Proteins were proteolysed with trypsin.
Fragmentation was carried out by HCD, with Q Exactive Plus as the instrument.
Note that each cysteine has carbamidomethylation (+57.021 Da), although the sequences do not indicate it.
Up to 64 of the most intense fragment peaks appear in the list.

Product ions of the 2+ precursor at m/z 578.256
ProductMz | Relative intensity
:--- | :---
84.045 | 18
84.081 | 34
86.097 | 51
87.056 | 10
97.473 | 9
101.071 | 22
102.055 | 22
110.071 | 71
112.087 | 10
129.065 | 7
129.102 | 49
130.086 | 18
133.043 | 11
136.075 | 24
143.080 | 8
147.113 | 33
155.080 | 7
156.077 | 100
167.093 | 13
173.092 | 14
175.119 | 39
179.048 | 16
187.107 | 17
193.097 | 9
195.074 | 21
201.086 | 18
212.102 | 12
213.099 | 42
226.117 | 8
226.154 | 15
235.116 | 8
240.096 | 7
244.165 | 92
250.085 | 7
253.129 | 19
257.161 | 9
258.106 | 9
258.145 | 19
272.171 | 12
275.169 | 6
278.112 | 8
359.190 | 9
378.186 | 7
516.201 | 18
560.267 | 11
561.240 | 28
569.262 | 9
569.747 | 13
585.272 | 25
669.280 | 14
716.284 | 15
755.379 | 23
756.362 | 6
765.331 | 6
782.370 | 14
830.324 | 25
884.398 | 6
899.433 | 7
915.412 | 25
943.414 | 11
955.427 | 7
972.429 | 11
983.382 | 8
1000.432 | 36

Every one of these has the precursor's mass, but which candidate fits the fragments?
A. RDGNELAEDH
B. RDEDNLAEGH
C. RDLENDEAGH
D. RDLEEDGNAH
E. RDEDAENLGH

Candidate E.

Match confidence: 99%
Peak annotations:
y1	156.077
y2	213.099
y5	569.262
b4	516.201
b6	716.284
b7	830.324
b8	943.414
b9	1000.432
a8	915.412
p-NH3^2+	569.747
E-H2O immonium	84.045
L/I immonium	86.097
N immonium	87.056
E immonium	102.055
H immonium	110.071
R-NH3 immonium	112.087